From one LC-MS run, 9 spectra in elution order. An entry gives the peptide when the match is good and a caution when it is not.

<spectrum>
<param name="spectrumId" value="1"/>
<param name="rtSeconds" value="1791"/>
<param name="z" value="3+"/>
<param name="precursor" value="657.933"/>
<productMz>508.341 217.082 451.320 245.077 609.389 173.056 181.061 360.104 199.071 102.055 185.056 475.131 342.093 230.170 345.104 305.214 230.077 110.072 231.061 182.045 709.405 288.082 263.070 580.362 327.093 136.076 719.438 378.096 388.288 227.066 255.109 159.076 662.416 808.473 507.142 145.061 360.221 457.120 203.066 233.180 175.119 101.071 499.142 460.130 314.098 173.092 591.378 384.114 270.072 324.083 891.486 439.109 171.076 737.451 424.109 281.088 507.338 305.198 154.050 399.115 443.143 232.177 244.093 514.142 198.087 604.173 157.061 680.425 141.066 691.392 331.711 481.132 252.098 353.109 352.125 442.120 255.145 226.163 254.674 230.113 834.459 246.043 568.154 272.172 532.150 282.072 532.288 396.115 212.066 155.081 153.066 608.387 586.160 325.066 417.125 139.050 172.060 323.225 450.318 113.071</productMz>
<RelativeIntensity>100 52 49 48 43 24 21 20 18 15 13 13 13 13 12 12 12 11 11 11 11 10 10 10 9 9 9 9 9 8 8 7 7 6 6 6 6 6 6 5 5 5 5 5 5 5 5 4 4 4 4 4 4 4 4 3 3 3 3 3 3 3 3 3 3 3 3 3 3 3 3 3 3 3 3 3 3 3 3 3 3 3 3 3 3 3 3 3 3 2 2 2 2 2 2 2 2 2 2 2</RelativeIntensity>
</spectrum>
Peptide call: DEDDEDGDGDGDGATGK[TMTpro]
Certainty: very strong, 99%
Calculated mass: 1970.7786 Da
Order not shown by the fragments: D1-E2, D6-D12
Fragment matches: 102.055: Imm-E; 141.066: int(TG-H2O); 145.061: int(DG-CO); 155.081: int(AT-H2O); 159.076: int(TG); 173.056: int(DG); 173.092: int(AT); 203.066: int(DD-CO); 217.082: a2+; 226.163: y1++; 227.066: b2-H2O+; 230.077: int(GDG); 230.113: int(GAT); 231.061: int(DD); 244.093: int(DGA); 245.077: b2+; 254.674: y2++; 288.082: int(DGD); 305.198: y3++; 305.214: whole tag; 331.711: y4-H2O++; 342.093: b3-H2O+; 345.104: int(DGDG); 360.104: b3+; 360.221: y5-H2O++; 417.125: int(DEDG); 451.320: y1+; 457.120: b4-H2O+; 475.131: b4+; 508.341: y2+; 586.160: b5-H2O+; 591.378: y3-H2O+; 604.173: b5+; 609.389: y3+; 662.416: y4-H2O+; 680.425: y4+; 719.438: y5-H2O+; 737.451: y5+; 834.459: y6-H2O+; 891.486: y7-H2O+

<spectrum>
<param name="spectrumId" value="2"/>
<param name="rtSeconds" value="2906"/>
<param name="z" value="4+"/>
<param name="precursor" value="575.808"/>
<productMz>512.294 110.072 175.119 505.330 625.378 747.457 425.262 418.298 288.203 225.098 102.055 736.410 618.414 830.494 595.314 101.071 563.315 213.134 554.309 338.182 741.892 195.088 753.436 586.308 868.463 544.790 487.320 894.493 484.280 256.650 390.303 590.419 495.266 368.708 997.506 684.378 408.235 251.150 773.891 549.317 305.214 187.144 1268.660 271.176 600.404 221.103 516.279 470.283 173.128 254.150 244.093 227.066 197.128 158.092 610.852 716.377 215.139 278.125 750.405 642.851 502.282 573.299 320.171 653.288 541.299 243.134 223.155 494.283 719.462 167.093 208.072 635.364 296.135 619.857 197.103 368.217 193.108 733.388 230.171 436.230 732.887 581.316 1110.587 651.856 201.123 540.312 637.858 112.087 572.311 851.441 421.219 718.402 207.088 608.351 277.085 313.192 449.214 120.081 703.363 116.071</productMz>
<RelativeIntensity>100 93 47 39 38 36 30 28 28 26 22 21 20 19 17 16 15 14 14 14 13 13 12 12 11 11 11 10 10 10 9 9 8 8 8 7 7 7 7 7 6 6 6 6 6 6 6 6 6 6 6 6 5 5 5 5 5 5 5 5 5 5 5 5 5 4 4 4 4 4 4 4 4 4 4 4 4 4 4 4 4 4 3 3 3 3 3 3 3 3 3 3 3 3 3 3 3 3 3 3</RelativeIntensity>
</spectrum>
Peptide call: [TMTpro]-ISIEM[Oxidation]HGTLEDQLSHLR as its M+1 isotope
Certainty: very strong, 99%
Calculated mass: 2298.1963 Da
Order not shown by the fragments: none
Fragment matches: 101.071: Imm-Q; 102.055: Imm-E; 110.072: Imm-H; 112.087: Imm-R-NH3; 158.092: y1-NH3+; 167.093: int(HG-CO); 173.128: int(SI-CO); 175.119: y1+; 187.144: int(TL-CO); 195.088: int(HG); 197.103: int(SH-CO); 197.128: int(TL-H2O); 201.123: int(SI); 207.088: int(SH-H2O); 213.134: y3++; 215.139: int(TL); 223.155: int(HL-CO); 225.098: int(SH); 243.134: int(IE); 244.093: int(DQ); 251.150: int(HL); 256.650: y4++; 271.176: y2-NH3+; 277.085: int(EM[Oxidation]); 278.125: int(HGT-H2O); 288.203: y2+; 296.135: int(HGT); 305.214: whole tag; 313.192: y5++; 320.171: int(LSH-H2O); 338.182: int(LSH); 368.217: y6-H2O++; 368.708: y6-NH3++; 390.303: a1+; 408.235: y3-NH3+; 418.298: b1+; 425.262: y3+; 487.320: b2-H2O+; 494.283: y4-H2O+; 495.266: y4-NH3+; 505.330: b2+; 512.294: y4+; 516.279: b6++; 544.790: b7++; 586.308: b8-H2O++; 590.419: a3+; 595.314: b8++; 600.404: b3-H2O+; 608.351: y5-NH3+; 618.414: b3+; 625.378: y5+; 642.851: b9-H2O++; 651.856: b9++; 703.363: y12++; 716.377: b10++; 719.462: a4+; 736.410: y6-NH3+; 747.457: b4+; 753.436: y6+; 773.891: b11++; 830.494: b5-CH4SO+; 851.441: y7-NH3+; 868.463: y7+; 894.493: b5+; 997.506: y8+; 1110.587: y9+; 1268.660: y11+

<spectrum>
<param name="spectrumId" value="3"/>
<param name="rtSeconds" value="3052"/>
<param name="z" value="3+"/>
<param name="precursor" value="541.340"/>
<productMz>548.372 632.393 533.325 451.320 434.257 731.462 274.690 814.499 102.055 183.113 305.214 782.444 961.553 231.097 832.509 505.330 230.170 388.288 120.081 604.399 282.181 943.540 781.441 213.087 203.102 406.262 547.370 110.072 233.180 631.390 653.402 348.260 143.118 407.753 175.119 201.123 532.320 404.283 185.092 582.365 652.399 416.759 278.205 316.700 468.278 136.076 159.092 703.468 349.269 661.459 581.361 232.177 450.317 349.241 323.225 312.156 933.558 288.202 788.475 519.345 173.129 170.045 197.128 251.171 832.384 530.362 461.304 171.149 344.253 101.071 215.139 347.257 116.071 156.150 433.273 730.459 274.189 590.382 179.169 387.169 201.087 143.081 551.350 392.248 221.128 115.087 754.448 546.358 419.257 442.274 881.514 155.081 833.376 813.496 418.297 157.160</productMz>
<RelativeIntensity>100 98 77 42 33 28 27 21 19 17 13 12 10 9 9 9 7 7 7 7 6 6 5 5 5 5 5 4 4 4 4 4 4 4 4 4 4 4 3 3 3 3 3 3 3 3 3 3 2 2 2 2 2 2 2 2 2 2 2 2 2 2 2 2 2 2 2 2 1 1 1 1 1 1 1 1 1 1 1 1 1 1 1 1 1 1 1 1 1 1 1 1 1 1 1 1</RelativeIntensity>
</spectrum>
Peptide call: [TMTpro]-EVVVTEIPK[TMTpro]
Certainty: very strong, 99%
Calculated mass: 1620.9948 Da
Order not shown by the fragments: none
Fragment matches: 102.055: Imm-E; 173.129: int(VT-CO); 183.113: int(VT-H2O); 201.123: int(VT); 203.102: int(TE-CO); 213.087: int(TE-H2O); 231.097: int(TE); 274.690: y2++; 305.214: whole tag; 406.262: a1+; 434.257: b1+; 451.320: y1+; 505.330: a2+; 530.362: y2-H2O+; 533.325: b2+; 548.372: y2+; 604.399: a3+; 632.393: b3+; 661.459: y3+; 703.468: a4+; 731.462: b4+; 814.499: b5-H2O+; 832.509: b5+; 933.558: a6+; 943.540: b6-H2O+; 961.553: b6+

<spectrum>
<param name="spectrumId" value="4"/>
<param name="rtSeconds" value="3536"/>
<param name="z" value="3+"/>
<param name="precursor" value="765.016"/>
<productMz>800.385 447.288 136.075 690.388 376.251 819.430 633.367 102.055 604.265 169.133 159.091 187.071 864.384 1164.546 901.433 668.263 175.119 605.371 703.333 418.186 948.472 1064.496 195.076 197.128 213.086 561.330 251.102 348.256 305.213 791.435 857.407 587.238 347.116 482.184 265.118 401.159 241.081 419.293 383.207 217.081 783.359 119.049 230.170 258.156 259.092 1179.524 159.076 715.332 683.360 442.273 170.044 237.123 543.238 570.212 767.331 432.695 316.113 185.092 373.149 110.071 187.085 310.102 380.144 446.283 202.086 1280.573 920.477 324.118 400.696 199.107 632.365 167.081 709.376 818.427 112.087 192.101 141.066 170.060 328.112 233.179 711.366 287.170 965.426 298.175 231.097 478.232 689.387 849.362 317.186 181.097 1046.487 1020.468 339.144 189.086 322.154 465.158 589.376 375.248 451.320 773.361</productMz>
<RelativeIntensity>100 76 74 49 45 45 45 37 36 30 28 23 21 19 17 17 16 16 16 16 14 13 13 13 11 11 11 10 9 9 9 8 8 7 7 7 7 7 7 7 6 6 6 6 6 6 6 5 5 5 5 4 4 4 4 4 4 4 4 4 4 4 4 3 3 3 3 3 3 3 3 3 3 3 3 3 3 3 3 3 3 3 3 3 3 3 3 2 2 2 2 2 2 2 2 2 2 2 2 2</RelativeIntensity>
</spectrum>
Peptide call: [TMTpro]-AAWGEETDYTPVWC[Carbamidomethyl]M[Oxidation]R as its M+1 isotope
Certainty: very strong, 99%
Calculated mass: 2291.0312 Da
Order not shown by the fragments: T7-D8
Fragment matches: 102.055: Imm-E; 112.087: Imm-R-NH3; 136.075: Imm-Y; 159.076: int(GE-CO); 159.091: Imm-W; 169.133: int(PV-CO); 175.119: y1+; 181.097: int(TP-H2O); 187.071: int(GE); 189.086: int(TD-CO); 197.128: int(PV); 199.107: int(TP); 213.086: int(ET-H2O); 217.081: int(TD); 231.097: int(ET); 237.123: int(YT-CO); 241.081: int(EE-H2O); 258.156: y2-CH4SO+; 259.092: int(EE); 265.118: int(YT); 298.175: int(TPV); 305.213: whole tag; 316.113: int(GEE); 322.154: y2+; 347.116: int(WC[Carbamidomethyl]); 348.256: a1+; 373.149: int(WGE); 376.251: b1+; 380.144: int(TDY); 383.207: int(PVW); 400.696: y6-CH4SO++; 418.186: y3-CH4SO+; 419.293: a2+; 432.695: y6++; 447.288: b2+; 465.158: y3-NH3+; 482.184: y3+; 543.238: int(PVWC[Carbamidomethyl]); 604.265: y4-CH4SO+; 605.371: a3+; 633.367: b3+; 668.263: y4+; 690.388: b4+; 703.333: y5-CH4SO+; 767.331: y5+; 791.435: a5+; 800.385: y6-CH4SO+; 819.430: b5+; 864.384: y6+; 901.433: y7-CH4SO+; 920.477: a6+; 948.472: b6+; 965.426: y7+; 1064.496: y8-CH4SO+; 1164.546: b8+; 1179.524: y9-CH4SO+; 1280.573: y10-CH4SO+

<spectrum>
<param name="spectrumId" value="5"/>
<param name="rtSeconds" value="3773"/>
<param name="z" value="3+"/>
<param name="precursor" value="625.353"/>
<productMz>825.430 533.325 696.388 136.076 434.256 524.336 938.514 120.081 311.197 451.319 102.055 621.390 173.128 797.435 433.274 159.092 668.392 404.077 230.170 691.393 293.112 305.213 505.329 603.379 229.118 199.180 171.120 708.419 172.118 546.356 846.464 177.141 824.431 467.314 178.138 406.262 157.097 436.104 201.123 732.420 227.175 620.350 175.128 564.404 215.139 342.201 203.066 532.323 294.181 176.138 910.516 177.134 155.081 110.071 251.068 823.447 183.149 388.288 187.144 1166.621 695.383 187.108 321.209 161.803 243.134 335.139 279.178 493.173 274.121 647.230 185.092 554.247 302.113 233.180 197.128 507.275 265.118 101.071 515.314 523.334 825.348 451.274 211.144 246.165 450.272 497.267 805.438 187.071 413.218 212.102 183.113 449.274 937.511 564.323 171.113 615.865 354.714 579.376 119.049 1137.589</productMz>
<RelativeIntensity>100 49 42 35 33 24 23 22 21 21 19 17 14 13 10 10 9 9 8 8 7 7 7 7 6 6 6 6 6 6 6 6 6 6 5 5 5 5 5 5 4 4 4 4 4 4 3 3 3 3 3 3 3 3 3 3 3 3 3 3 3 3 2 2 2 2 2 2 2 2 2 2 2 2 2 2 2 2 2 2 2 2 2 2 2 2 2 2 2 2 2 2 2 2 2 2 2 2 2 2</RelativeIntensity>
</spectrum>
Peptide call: none found

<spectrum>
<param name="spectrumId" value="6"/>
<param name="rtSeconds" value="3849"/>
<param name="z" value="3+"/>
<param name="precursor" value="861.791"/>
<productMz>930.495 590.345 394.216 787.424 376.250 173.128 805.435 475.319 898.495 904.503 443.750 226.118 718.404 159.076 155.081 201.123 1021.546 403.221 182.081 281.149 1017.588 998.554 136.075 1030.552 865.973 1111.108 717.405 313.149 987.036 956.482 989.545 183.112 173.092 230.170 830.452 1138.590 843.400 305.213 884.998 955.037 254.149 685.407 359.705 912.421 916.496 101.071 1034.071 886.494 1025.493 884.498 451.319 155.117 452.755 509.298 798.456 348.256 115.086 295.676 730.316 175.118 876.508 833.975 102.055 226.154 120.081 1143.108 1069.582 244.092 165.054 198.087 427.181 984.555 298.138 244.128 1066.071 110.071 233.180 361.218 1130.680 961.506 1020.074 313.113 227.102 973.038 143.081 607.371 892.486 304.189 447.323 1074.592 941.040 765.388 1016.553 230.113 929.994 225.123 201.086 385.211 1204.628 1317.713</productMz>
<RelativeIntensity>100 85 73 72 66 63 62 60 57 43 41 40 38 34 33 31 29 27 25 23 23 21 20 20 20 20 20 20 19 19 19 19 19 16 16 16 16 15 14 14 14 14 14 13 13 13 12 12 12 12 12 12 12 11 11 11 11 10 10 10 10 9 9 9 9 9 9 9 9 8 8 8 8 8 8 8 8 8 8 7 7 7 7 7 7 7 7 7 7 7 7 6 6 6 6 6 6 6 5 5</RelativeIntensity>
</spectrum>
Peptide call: [TMTpro]-AVDQSVLLM[Oxidation]RPEAELSAATVY
Certainty: very strong, 99%
Calculated mass: 2582.3586 Da
Order not shown by the fragments: M9-R10, P11-E12, A18-T19
Fragment matches: 101.071: Imm-Q; 102.055: Imm-E; 115.086: int(AA-CO); 136.075: Imm-Y; 143.081: int(AA); 155.081: int(AT-H2O); 159.076: int(SA); 173.092: int(AT); 173.128: int(LS-CO); 182.081: y1+; 183.112: int(LS-H2O); 201.086: int(EA); 201.123: int(LS); 226.118: int(AAT-H2O); 227.102: int(PE); 230.113: int(SAA); 244.092: int(DQ); 244.128: int(AAT); 281.149: y2+; 298.138: int(PEA); 305.213: whole tag; 348.256: a1+; 376.250: b1+; 427.181: int(PEAE); 447.323: a2+; 475.319: b2+; 590.345: b3+; 717.405: b10++; 718.404: b4+; 787.424: b5-H2O+; 805.435: b5+; 830.452: b12++; 865.973: b13++; 876.508: a6+; 886.494: b6-H2O+; 904.503: b6+; 930.495: b14++; 987.036: b15++; 1017.588: b7+; 1021.546: b16-H2O++; 1030.552: b16++; 1066.071: b17++; 1130.680: b8+; 1143.108: b19-H2O++

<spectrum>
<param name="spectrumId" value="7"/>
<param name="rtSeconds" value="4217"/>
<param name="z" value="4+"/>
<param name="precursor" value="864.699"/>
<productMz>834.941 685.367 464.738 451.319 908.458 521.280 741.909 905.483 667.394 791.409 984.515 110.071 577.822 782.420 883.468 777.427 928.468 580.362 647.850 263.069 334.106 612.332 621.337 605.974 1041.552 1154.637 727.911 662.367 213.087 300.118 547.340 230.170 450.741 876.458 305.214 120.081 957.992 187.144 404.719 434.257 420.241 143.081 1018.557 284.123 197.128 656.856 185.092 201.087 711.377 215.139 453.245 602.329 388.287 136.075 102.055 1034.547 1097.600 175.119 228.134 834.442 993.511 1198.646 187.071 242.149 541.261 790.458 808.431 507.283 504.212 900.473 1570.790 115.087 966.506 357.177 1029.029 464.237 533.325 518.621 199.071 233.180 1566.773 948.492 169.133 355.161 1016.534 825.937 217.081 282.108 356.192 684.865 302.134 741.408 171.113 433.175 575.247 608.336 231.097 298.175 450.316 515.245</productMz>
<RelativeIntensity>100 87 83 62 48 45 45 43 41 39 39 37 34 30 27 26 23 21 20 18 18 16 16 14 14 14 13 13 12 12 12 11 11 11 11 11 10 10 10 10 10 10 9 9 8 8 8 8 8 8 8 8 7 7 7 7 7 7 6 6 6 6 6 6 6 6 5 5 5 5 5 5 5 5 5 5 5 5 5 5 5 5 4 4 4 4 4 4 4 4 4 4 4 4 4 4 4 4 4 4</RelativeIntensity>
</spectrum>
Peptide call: [TMTpro]-DLEEHIISAGLADM[Oxidation]VAAAETITTDSEK[TMTpro] as its M+1 isotope
Certainty: very strong, 99%
Calculated mass: 3453.7682 Da
Order not shown by the fragments: A18-E19
Fragment matches: 102.055: Imm-E; 110.071: Imm-H; 115.087: int(AA-CO); 143.081: int(AA); 171.113: int(GL); 187.071: int(AD); 187.144: int(TI-CO); 197.128: int(TI-H2O); 199.071: int(TD-H2O); 201.087: int(AE); 213.087: int(ET-H2O); 215.139: int(TI); 217.081: int(TD); 231.097: int(ET); 242.149: int(AGL); 263.069: int(DM[Oxidation]); 284.123: int(AET-H2O); 302.134: int(AET); 305.214: whole tag; 334.106: int(ADM[Oxidation]); 357.177: int(GLAD); 420.241: b1+; 433.175: int(ADM[Oxidation]V); 451.319: y1+; 464.738: b5++; 521.280: b6++; 533.325: b2+; 577.822: b7++; 580.362: y2+; 612.332: b8-H2O++; 621.337: b8++; 647.850: b9-H2O++; 656.856: b9++; 662.367: b3+; 667.394: y3+; 685.367: b10++; 741.909: b11++; 777.427: b12++; 782.420: y4+; 791.409: b4+; 825.937: b13-H2O++; 834.941: b13++; 883.468: y5+; 900.473: a5+; 908.458: b14++; 928.468: b5+; 957.992: b15++; 966.506: y6-H2O+; 984.515: y6+; 993.511: b16++; 1029.029: b17++; 1041.552: b6+; 1097.600: y7+; 1154.637: b7+; 1198.646: y8+

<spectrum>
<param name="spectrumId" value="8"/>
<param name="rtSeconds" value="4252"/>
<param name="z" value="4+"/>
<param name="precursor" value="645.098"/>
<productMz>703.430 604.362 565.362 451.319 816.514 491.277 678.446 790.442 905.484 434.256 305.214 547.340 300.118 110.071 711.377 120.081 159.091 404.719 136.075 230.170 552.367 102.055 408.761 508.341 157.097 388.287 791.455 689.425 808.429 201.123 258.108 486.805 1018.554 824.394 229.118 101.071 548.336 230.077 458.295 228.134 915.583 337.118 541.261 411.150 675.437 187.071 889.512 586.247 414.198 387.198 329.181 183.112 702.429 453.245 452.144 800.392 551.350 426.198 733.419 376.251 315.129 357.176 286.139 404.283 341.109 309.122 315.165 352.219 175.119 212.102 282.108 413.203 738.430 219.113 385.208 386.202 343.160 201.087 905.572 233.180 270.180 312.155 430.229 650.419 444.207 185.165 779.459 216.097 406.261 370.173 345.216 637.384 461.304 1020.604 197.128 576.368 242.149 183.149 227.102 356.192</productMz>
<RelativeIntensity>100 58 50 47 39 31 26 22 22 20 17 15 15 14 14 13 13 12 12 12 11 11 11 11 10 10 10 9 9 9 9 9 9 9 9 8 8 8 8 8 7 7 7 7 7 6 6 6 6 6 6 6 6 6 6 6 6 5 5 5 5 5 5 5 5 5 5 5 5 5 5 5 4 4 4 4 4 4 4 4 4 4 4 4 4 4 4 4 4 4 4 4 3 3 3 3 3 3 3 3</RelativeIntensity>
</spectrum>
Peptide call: [TMTpro]-EIWGVEPSDLQIPPPNIPRD as its M+1 isotope
Certainty: very strong, 99%
Calculated mass: 2575.3607 Da
Order not shown by the fragments: P7-I12, P15-I17, P18-D20
Fragment matches: 101.071: Imm-Q; 102.055: Imm-E; 159.091: Imm-W; 305.214: whole tag; 356.192: y6++; 370.173: y3-NH3+; 387.198: y3+; 404.719: y7++; 406.261: a1+; 434.256: b1+; 453.245: y8++; 547.340: b2+; 711.377: y6+; 733.419: b3+; 790.442: b4+; 808.429: y7+; 889.512: b5+; 905.484: y8+; 1018.554: b6+

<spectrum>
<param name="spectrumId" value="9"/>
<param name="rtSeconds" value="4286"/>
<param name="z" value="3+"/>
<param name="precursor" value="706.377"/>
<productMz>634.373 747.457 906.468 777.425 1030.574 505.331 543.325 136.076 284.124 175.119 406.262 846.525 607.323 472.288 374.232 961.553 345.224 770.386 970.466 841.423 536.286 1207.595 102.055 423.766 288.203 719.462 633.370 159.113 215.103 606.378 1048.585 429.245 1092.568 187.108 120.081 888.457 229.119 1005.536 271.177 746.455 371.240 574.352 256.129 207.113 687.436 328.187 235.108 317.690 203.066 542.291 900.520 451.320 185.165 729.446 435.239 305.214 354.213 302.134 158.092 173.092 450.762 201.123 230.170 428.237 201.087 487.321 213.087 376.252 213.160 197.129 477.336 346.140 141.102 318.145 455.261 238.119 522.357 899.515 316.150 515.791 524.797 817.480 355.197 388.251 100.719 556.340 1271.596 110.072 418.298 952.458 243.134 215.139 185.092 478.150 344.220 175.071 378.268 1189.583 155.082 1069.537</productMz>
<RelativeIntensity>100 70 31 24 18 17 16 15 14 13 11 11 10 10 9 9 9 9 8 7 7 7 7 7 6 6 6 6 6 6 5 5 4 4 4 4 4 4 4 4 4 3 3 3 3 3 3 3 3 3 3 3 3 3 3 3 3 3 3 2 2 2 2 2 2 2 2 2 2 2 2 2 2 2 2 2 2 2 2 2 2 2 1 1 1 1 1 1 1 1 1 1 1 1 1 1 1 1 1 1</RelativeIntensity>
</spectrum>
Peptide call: [TMTpro]-TVEIVDSVEAYATM[Oxidation]LR
Certainty: very strong, 99%
Calculated mass: 2116.1047 Da
Order not shown by the fragments: none
Fragment matches: 102.055: Imm-E; 136.076: Imm-Y; 155.082: int(AT-H2O); 158.092: y1-NH3+; 159.113: int(SV-CO); 173.092: int(AT); 175.071: int(DS-CO); 175.119: y1+; 185.165: int(IV-CO); 187.108: int(SV); 201.087: int(EA); 201.123: int(VE-CO); 203.066: int(DS); 207.113: int(AY-CO); 213.160: int(IV); 215.103: int(VD); 215.139: int(EI-CO); 229.119: int(VE); 235.108: int(AY); 243.134: int(EI); 271.177: y2-NH3+; 284.124: int(VDS-H2O); 288.203: y2+; 302.134: int(VDS); 305.214: whole tag; 316.150: int(SVE); 328.187: int(IVD); 371.240: y3-CH4SO+; 378.268: a1+; 406.262: b1+; 435.239: y3+; 472.288: y4-CH4SO+; 477.336: a2+; 487.321: b2-H2O+; 505.331: b2+; 536.286: y4+; 543.325: y5-CH4SO+; 606.378: a3+; 607.323: y5+; 634.373: b3+; 719.462: a4+; 729.446: b4-H2O+; 747.457: b4+; 770.386: y6+; 777.425: y7-CH4SO+; 841.423: y7+; 846.525: b5+; 906.468: y8-CH4SO+; 952.458: y8-H2O+; 961.553: b6+; 970.466: y8+; 1005.536: y9-CH4SO+; 1030.574: b7-H2O+; 1048.585: b7+; 1069.537: y9+; 1092.568: y10-CH4SO+; 1207.595: y11-CH4SO+; 1271.596: y11+

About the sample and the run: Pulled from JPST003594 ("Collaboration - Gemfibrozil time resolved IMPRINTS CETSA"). This sample is of Homo sapiens origin. Time-resolved IMPRINTS-CETSA (thermal shift proteomics) study of PC3 prostate cancer cells treated with 1 mM gemfibrozil, to find proteins whose thermal stability changes over time after treatment. DMSO control and four treatment times (30 min, 2 h, 6 h, 12 h) in three biological replicates were TMT16-multiplexed per heating temperature and fractionated before LC-MS. Sample details: strain: PC3; fraction: 8. The enzyme used for digestion was trypsin. Instrument = Q Exactive; fragmentation = HCD.